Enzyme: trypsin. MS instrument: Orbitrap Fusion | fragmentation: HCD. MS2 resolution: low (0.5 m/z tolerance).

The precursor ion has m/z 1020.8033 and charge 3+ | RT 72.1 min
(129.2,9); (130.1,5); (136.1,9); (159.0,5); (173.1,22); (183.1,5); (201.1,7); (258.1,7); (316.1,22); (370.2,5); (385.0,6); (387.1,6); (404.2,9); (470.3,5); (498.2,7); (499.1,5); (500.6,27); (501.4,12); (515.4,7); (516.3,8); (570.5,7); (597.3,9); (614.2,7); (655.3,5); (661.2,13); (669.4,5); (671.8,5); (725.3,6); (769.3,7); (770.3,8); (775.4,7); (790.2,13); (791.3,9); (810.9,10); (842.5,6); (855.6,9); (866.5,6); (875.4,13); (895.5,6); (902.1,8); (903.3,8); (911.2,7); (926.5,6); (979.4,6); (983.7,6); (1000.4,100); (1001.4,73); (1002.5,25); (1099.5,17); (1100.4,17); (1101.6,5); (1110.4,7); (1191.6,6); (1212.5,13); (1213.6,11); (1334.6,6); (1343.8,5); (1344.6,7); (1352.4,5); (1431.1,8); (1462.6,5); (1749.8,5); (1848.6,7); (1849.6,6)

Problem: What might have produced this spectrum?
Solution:
#1 SIDAEYYGYRDEDDGVLVPLEQEQEK - 99%

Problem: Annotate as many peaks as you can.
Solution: 136.1 = Y immonium, 173.1 = a2, 201.1 = b2, 258.1 = y2-H2O, 316.1 = b3, 404.2 = y3, 498.2 = b5-H2O, 500.6 = y8^2, 516.3 = b5, 661.2 = y5, 790.2 = y6, 855.6 = y15-H2O^2, 875.4 = b15^2, 903.3 = y7, 1000.4 = y8, 1001.4 = y8 13C, 1099.5 = y9, 1212.5 = y10, 1213.6 = y10 13C, 1431.1 = y24^2, 1462.6 = b12, 1848.6 = b16, 1849.6 = b16 13C

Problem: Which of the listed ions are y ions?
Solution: y3, y5, y6, y7, y8, y9, y10 and y24.

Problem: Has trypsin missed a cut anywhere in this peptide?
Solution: 1 missed: after R10.